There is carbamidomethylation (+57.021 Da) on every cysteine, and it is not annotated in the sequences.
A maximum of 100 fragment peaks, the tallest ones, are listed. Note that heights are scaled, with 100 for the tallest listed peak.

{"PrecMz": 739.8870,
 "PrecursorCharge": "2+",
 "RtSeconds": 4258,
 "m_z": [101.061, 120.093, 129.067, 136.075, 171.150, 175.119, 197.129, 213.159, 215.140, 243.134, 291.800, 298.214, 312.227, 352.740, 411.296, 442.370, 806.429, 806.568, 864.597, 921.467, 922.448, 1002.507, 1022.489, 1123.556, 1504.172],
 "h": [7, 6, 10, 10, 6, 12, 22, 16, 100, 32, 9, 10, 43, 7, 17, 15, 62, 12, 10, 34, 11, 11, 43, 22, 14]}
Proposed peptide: EILTTN[Deamidated]GGLAWFR (almost certain)
Formula: C68H103N17O20
Share of listed intensity explained: 56%
Backbone bonds with an ion: 6 of 12
Precursor neutral mass: 1477.759 Da
Peak labels: 175.119: y1+ +R, 806.429: y7+, 921.467: y8+ +N[Deamidated], 1022.489: y9+ +T, 1123.556: y10+ +T, 243.134: b2+ +EI, 215.140: a2+

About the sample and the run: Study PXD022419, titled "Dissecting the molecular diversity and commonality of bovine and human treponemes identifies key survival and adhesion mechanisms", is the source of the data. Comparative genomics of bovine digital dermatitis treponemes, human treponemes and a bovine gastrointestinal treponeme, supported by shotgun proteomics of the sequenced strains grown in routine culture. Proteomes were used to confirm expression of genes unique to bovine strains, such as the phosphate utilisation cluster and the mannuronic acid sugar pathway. Conditions of this sample: material: cell pellet. Proteins were cut into peptides with trypsin. Analysis was carried out on Q Exactive.